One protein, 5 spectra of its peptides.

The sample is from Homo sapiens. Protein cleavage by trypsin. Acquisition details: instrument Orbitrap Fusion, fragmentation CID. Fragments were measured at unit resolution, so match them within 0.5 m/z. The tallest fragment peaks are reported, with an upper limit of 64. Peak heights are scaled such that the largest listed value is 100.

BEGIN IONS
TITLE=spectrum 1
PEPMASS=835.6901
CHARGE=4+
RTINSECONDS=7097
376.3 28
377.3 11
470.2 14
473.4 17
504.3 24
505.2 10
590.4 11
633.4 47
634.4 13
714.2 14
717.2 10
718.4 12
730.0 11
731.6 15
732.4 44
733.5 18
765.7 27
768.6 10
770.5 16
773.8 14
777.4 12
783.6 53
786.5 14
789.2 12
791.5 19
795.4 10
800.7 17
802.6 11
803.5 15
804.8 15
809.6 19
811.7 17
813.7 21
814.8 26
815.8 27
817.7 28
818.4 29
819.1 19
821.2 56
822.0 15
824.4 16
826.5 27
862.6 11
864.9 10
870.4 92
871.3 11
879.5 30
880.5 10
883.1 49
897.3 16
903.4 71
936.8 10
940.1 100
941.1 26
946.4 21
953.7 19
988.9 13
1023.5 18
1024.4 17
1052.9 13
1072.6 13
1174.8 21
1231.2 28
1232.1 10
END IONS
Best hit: [+229.1629]-K[+229.1629]TTVETEDSSVENPEQDLFVEQK[+229.1629] [near certain]
Peak identities:
| m/z | ion |
|---|---|
| 376.3 | y(1) |
| 504.3 | y(2) |
| 633.4 | y(3) |
| 732.4 | y(4) |
| 879.5 | y(5) |
| 731.6 | y(10)(2+) |
| 818.4 | b(11)(2+) |
| 883.1 | b(12)(2+) |
| 940.1 | b(13)(2+) |
| 1174.8 | b(17)(2+) |
| 1231.2 | b(18)(2+) |
| 809.6 | b(11)-H2O(2+) |
| 505.2 | y(2) isotope |
| 634.4 | y(3) isotope |
| 733.5 | y(4) isotope |
| 880.5 | y(5) isotope |

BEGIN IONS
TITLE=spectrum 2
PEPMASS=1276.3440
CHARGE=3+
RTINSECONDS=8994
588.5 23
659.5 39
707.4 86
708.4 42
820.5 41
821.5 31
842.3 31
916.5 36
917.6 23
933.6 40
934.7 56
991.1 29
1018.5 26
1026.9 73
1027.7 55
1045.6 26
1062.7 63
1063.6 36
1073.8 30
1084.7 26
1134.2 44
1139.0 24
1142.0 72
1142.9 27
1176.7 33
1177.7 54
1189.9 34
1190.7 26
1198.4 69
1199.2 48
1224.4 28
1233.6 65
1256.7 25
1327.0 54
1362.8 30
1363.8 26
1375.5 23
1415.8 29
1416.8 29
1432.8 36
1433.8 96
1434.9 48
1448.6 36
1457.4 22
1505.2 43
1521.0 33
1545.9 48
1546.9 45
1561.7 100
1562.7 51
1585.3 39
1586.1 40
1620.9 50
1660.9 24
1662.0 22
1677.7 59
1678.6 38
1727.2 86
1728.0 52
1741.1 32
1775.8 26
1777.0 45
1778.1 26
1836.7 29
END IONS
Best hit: [+229.1629]-SFQDILEQTAAQVDALQGHLQQMEQEALVK[+229.1629] [near certain]
Peak identities:
| m/z | ion |
|---|---|
| 588.5 | y(3) |
| 659.5 | y(4) |
| 916.5 | y(6) |
| 1045.6 | y(7) |
| 1176.7 | y(8) |
| 1432.8 | y(10) |
| 1545.9 | y(11) |
| 934.7 | y(14)(2+) |
| 991.1 | y(15)(2+) |
| 1026.9 | y(16)(2+) |
| 1233.6 | y(20)(2+) |
| 707.4 | b(4) |
| 820.5 | b(5) |
| 933.6 | b(6) |
| 1062.7 | b(7) |
| 1362.8 | b(10) |
| 1433.8 | b(11) |
| 1660.9 | b(13) |
| 1775.8 | b(14) |
| 1142.0 | b(19)(2+) |
| 1198.4 | b(20)(2+) |
| 1585.3 | b(26)(2+) |
| 1224.4 | y(20)-H2O(2+) |
| 1416.8 | b(11)-NH3 |
| 1415.8 | b(11)-H2O or y(10)-NH3 |
| 708.4 | b(4) isotope |
| 917.6 | y(6) isotope |
| 1063.6 | b(7) isotope |
| 1363.8 | b(10) isotope |
| 1434.9 | b(11) isotope |
| 1546.9 | y(11) isotope |
| 1662.0 | b(13) isotope |

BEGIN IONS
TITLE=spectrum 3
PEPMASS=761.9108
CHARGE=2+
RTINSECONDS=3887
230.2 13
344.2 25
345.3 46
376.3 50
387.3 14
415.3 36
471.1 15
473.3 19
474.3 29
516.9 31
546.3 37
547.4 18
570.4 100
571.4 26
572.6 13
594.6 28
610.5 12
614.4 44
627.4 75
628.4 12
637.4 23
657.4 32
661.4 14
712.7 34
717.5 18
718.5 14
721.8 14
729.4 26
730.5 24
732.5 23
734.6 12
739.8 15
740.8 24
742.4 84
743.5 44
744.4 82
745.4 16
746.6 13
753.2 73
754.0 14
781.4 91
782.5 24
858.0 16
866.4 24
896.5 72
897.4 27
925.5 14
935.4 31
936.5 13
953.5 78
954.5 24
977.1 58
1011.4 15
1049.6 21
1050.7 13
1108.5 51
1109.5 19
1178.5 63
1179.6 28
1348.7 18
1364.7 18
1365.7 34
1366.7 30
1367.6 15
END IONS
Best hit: [+229.1629]-DEYQTSPPK[+229.1629] [near certain]
Peak identities:
| m/z | ion |
|---|---|
| 376.3 | y(1) |
| 473.3 | y(2) |
| 570.4 | y(3) |
| 657.4 | y(4) |
| 1049.6 | y(7) |
| 1178.5 | y(8) |
| 345.3 | b(1) |
| 474.3 | b(2) |
| 637.4 | b(3) |
| 866.4 | b(5) |
| 953.5 | b(6) |
| 935.4 | b(6)-H2O |
| 925.5 | a(6) |
| 753.2 | precursor-H2O(2+) |
| 571.4 | y(3) isotope |
| 954.5 | b(6) isotope |
| 1050.7 | y(7) isotope |
| 1179.6 | y(8) isotope |

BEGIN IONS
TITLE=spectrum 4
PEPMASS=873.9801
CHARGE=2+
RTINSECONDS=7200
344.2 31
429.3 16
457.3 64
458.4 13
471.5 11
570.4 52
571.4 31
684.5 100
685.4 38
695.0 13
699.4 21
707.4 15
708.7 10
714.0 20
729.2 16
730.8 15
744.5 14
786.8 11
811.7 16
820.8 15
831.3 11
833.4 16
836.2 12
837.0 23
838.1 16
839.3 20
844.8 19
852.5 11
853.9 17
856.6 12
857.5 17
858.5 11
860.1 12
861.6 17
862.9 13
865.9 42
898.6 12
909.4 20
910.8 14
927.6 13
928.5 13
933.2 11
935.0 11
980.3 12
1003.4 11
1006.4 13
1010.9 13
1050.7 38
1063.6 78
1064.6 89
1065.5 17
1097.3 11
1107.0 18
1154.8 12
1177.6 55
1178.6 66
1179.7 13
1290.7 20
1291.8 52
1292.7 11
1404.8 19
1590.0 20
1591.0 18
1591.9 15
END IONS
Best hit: [+229.1629]-NLINPQMYQQLR [near certain]
Peak identities:
| m/z | ion |
|---|---|
| 707.4 | y(5) |
| 1063.6 | y(8) |
| 1177.6 | y(9) |
| 1290.7 | y(10) |
| 344.2 | b(1) |
| 457.3 | b(2) |
| 570.4 | b(3) |
| 684.5 | b(4) |
| 429.3 | a(2) |
| 865.9 | precursor-NH3(2+) |
| 458.4 | b(2) isotope |
| 685.4 | b(4) isotope |

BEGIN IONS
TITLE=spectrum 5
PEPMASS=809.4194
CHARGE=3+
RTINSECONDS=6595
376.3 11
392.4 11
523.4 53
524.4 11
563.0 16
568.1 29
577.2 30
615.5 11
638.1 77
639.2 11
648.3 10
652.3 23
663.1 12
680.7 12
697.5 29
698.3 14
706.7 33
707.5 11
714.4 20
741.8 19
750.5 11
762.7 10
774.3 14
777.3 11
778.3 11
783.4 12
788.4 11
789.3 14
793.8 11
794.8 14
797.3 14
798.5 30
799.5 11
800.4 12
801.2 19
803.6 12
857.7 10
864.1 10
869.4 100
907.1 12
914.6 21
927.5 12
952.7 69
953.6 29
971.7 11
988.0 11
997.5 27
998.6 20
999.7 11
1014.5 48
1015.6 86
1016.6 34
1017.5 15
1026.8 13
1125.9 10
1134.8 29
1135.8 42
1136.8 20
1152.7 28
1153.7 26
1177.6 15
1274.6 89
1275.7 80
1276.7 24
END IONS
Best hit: [+229.1629]-SLGQVSLTHPYSEC[+57.0215]DFK[+229.1629] [near certain]
Peak identities:
| m/z | ion |
|---|---|
| 376.3 | y(1) |
| 523.4 | y(2) |
| 798.5 | y(4) |
| 927.5 | y(5) |
| 1014.5 | y(6) |
| 1177.6 | y(7) |
| 1274.6 | y(8) |
| 638.1 | y(8)(2+) |
| 615.5 | b(4) |
| 714.4 | b(5) |
| 914.6 | b(7) |
| 1015.6 | b(8) |
| 1152.7 | b(9) |
| 577.2 | b(9)(2+) |
| 750.5 | b(12)(2+) |
| 952.7 | b(15)(2+) |
| 568.1 | b(9)-H2O(2+) |
| 706.7 | y(9)(2+) or b(11)(2+) |
| 803.6 | precursor-H2O(3+) |
| 524.4 | y(2) isotope |
| 799.5 | y(4) isotope |
| 1016.6 | b(8) isotope |
| 1275.7 | y(8) isotope |

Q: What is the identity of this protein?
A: Microtubule-actin cross-linking factor 1, isoforms 1/2/3/4/5 (MACF1, Q9UPN3).